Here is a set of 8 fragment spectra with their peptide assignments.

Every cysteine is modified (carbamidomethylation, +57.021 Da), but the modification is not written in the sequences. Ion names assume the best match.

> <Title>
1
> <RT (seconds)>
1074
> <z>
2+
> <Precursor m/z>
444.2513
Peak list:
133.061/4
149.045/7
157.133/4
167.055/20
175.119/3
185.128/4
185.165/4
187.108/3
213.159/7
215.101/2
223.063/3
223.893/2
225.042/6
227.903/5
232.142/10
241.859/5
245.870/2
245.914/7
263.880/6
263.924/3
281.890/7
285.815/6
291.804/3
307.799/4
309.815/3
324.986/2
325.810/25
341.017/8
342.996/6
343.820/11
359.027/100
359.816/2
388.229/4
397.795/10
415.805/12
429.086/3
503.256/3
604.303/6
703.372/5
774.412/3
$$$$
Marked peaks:
| m/z | ion |
|---|---|
| 604.303 | y6 |
| 703.372 | y7 |
| 185.128 | b2 |
| 388.229 | y4 |
| 157.133 | a2 |
| 503.256 | y5 |
| 175.119 | y1 |
| 774.412 | y8 |
Top hit: LAVTDAAAR
Match confidence: fairly confident
Chemical formula: C37H66N12O13
Bonds covered: 6 of 8
Observed mass: 886.488 Da
Residues whose order the peaks leave open: none

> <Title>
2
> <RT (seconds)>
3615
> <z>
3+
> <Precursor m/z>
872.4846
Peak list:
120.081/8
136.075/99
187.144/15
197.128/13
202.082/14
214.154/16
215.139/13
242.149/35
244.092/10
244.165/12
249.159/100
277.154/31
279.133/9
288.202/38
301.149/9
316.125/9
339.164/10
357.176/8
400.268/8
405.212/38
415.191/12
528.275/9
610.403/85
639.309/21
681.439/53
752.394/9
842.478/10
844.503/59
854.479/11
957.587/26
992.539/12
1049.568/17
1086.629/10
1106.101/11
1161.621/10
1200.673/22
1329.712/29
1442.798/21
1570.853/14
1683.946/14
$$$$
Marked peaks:
| m/z | ion |
|---|---|
| 249.159 | a2 |
| 136.075 | imm Y |
| 610.403 | y5 |
| 844.503 | y7 |
| 681.439 | y6 |
| 405.212 | b3 |
| 242.149 | int LQ |
| 277.154 | b2 |
| 1329.712 | y11 |
| 957.587 | y8 |
| 1200.673 | y10 |
| 1442.798 | y12 |
| 1049.568 | y18^2 |
| 214.154 | int LQ-CO |
| 202.082 | int NS |
| 1570.853 | y13 |
| 1683.946 | y14 |
| 992.539 | y17^2 |
| 415.191 | int NSNV |
| 244.165 | y2 |
| 1106.101 | y19^2 |
| 244.092 | int EN |
| 842.478 | y14^2 |
| 1086.629 | y9 |
| 339.164 | int IEN-H2O |
| 1161.621 | y20-NH3^2 |
| 301.149 | int SNV |
| 316.125 | int NSN |
| 357.176 | int IEN |
| 400.268 | y3 |
Top hit: YLQLNSNVLQIENELYAPIRPK
Match confidence: fairly confident
Chemical formula: C119H191N31O35
Bonds covered: 16 of 21
Observed mass: 2614.432 Da
Residues whose order the peaks leave open: Y1-L2, S6-V8, P18-I19, P21-K22

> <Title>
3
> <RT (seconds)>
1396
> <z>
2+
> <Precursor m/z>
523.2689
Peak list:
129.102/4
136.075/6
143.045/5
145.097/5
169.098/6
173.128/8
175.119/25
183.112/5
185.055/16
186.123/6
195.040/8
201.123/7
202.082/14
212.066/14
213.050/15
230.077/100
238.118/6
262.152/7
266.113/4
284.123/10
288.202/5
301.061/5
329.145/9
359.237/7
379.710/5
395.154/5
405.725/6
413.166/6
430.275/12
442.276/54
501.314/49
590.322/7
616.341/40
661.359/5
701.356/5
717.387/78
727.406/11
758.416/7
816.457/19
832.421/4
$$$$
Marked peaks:
| m/z | ion |
|---|---|
| 230.077 | b2 |
| 717.387 | y7 |
| 501.314 | y5 |
| 616.341 | y6 |
| 175.119 | y1 |
| 816.457 | y8 |
| 213.050 | b2-NH3 |
| 202.082 | a2 |
| 212.066 | b2-H2O |
| 430.275 | y4 |
| 329.145 | b3 |
| 173.128 | int VT-CO |
| 359.237 | y3 |
| 201.123 | int VT |
| 413.166 | b4-NH3 |
| 288.202 | y2 |
| 183.112 | int VT-H2O |
Top hit: DNVTDAAALR
Match confidence: confident
Chemical formula: C42H72N14O17
Bonds covered: 8 of 9
Observed mass: 1044.523 Da
Residues whose order the peaks leave open: D1-N2

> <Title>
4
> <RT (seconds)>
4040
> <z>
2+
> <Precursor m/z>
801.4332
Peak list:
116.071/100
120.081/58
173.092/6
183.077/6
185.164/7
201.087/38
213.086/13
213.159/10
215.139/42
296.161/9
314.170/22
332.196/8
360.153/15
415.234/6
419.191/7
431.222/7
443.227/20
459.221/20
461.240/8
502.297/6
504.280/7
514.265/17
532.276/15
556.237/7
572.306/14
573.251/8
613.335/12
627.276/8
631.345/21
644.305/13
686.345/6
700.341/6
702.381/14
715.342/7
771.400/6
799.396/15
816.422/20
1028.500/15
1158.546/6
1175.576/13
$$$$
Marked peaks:
| m/z | ion |
|---|---|
| 116.071 | y1 |
| 120.081 | imm F |
| 215.139 | y2 |
| 201.087 | b2 |
| 314.170 | b3 |
| 631.345 | b6 |
| 459.221 | int PDFV |
| 816.422 | b8 |
| 443.227 | b4-H2O |
| 514.265 | b5-H2O |
| 532.276 | b5 |
| 799.396 | b8-NH3 |
| 360.153 | int PDF |
| 1028.500 | b10 |
| 702.381 | b7 |
| 572.306 | int PDFVI |
| 213.086 | int PD |
| 1175.576 | b11 |
| 613.335 | b6-H2O |
| 213.159 | int VI |
| 296.161 | b3-H2O |
| 461.240 | b4 |
| 332.196 | int ALF |
| 185.164 | int VI-CO |
| 504.280 | a5 |
| 173.092 | a2 |
| 1158.546 | b11-NH3 |
| 183.077 | b2-H2O |
Top hit: EALFAVANPDFVIVP
Match confidence: confident
Chemical formula: C77H116N16O21
Bonds covered: 11 of 14
Observed mass: 1600.852 Da
Residues whose order the peaks leave open: E1-A2, P9-D10, V12-I13

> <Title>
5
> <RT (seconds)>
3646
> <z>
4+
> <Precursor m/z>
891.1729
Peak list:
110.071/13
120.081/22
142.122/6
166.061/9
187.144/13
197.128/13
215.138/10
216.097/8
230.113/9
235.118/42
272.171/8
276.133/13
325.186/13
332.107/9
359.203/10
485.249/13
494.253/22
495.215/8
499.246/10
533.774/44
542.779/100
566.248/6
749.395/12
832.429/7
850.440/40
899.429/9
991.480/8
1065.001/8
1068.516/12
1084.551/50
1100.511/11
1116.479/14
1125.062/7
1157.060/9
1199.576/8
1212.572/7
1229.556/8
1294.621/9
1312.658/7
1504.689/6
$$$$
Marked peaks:
| m/z | ion |
|---|---|
| 542.779 | y9^2 |
| 1084.551 | y9 |
| 533.774 | y9-H2O^2 |
| 235.118 | int PH |
| 850.440 | y7 |
| 120.081 | imm F |
| 494.253 | y8^2 |
| 276.133 | int FQ |
| 187.144 | a2 |
| 485.249 | y8-H2O^2 |
| 325.186 | b3-H2O |
| 110.071 | imm H |
| 197.128 | b2-H2O |
| 749.395 | y6 |
| 1068.516 | y19-CH4SO^2 |
| 1100.511 | y19^2 |
| 215.138 | b2 |
| 359.203 | y3 |
| 1294.621 | y22^2 |
| 1157.060 | y20^2 |
| 230.113 | int TQ |
| 332.107 | int SED |
| 991.480 | y17^2 |
| 216.097 | int QS |
| 1065.001 | y18^2 |
| 272.171 | y2 |
| 495.215 | int HEID |
| 1199.576 | y10 |
| 1125.062 | y20-CH4SO^2 |
| 832.429 | y7-H2O |
| 1312.658 | y11 |
| 1212.572 | y21-NH3^2 |
Top hit: LTQSNSEDVFQLAM(ox)NAFAHEIDPHTNYLSPR
Match confidence: fairly confident
Chemical formula: C155H233N43O52S
Bonds covered: 14 of 30
Observed mass: 3560.662 Da
Residues whose order the peaks leave open: L1-T2, Q3-V9, F10-Q11, N15-E20, N26-L28, P30-R31

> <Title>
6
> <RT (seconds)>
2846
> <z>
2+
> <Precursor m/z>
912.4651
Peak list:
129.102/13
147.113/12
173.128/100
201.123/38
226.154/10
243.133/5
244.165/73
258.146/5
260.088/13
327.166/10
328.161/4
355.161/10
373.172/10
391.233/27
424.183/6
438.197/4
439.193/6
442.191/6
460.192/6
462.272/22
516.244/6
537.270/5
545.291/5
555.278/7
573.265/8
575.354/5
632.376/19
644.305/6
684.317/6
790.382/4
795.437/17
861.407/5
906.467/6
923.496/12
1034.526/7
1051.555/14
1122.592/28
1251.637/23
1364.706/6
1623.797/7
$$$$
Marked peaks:
| m/z | ion |
|---|---|
| 173.128 | a2 |
| 244.165 | y2 |
| 201.123 | b2 |
| 1122.592 | y10 |
| 391.233 | y3 |
| 1251.637 | y11 |
| 462.272 | y4 |
| 632.376 | y6 |
| 795.437 | y7 |
| 1051.555 | y9 |
| 129.102 | y1-H2O |
| 260.088 | int GDS |
| 923.496 | y8 |
| 147.113 | y1 |
| 226.154 | y2-H2O |
| 373.172 | b4 |
| 355.161 | b4-H2O |
| 1034.526 | y9-NH3 |
| 1623.797 | y15 |
| 555.278 | b6-H2O |
| 442.191 | b5-H2O |
| 906.467 | y8-NH3 |
| 684.317 | b7-H2O |
| 1364.706 | y12 |
| 575.354 | y5 |
| 258.146 | b3 |
| 243.133 | int LE |
| 328.161 | int AQQ |
Top hit: TVGDSLEAQQYGIAFPK
Match confidence: confident
Chemical formula: C82H126N20O27
Bonds covered: 15 of 16
Observed mass: 1822.916 Da
Residues whose order the peaks leave open: T1-V2

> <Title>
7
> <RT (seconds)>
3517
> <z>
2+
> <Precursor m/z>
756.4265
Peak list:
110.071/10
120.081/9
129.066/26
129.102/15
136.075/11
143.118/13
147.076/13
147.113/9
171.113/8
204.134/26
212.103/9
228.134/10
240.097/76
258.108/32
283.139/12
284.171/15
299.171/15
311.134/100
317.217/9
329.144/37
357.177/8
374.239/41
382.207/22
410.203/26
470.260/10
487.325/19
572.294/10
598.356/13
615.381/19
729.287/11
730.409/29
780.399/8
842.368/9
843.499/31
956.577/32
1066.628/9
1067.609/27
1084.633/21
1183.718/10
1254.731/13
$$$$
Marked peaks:
| m/z | ion |
|---|---|
| 311.134 | b3-H2O |
| 240.097 | b2-H2O |
| 374.239 | y4 |
| 329.144 | b3 |
| 258.108 | b2 |
| 956.577 | y9 |
| 843.499 | y8 |
| 730.409 | y7 |
| 1067.609 | y10-NH3 |
| 204.134 | y2 |
| 410.203 | b4-H2O |
| 1084.633 | y10 |
| 487.325 | y5 |
| 615.381 | y6 |
| 129.102 | y1-H2O |
| 299.171 | int QAV |
| 143.118 | int AV-CO |
| 598.356 | y6-NH3 |
| 1254.731 | y12 |
| 228.134 | int VQ |
| 470.260 | int QLLD |
| 317.217 | y3 |
| 147.113 | y1 |
| 1066.628 | y10-H2O |
| 357.177 | int LDQ |
| 171.113 | int AV |
Top hit: EQAVQLLDQLGLGK
Match confidence: confident
Chemical formula: C66H114N18O22
Bonds covered: 12 of 13
Observed mass: 1510.838 Da
Residues whose order the peaks leave open: E1-Q2

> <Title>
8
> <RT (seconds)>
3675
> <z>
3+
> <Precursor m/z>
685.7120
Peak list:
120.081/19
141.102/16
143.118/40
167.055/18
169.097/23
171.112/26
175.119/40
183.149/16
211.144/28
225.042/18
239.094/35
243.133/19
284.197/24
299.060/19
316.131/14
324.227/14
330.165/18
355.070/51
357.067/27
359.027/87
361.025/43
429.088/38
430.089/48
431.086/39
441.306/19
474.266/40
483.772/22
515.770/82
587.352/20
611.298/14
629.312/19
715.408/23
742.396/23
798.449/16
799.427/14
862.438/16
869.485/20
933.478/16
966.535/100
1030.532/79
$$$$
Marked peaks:
| m/z | ion |
|---|---|
| 966.535 | y9-CH4SO |
| 515.770 | y9^2 |
| 1030.532 | y9 |
| 175.119 | y1 |
| 143.118 | a2 |
| 474.266 | y4 |
| 171.112 | b2 |
| 284.197 | b3 |
| 742.396 | b7 |
| 715.408 | y6 |
| 483.772 | y9-CH4SO^2 |
| 587.352 | y5 |
| 869.485 | y8-CH4SO |
| 629.312 | b6 |
| 330.165 | int IES |
| 933.478 | y8 |
| 862.438 | y7 |
| 798.449 | y7-CH4SO |
| 611.298 | b6-H2O |
| 316.131 | int PAM(ox) |
Top hit: GIIESELVAIPAM(ox)QLALDR
Match confidence: confident
Chemical formula: C90H155N23O29S
Bonds covered: 11 of 18
Observed mass: 2054.114 Da
Residues whose order the peaks leave open: G1-I2, E4-E6, V8-I10, A16-D18

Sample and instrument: The proteins had been digested by trypsin. The spectra come from Q Exactive, and fragmentation was by HCD.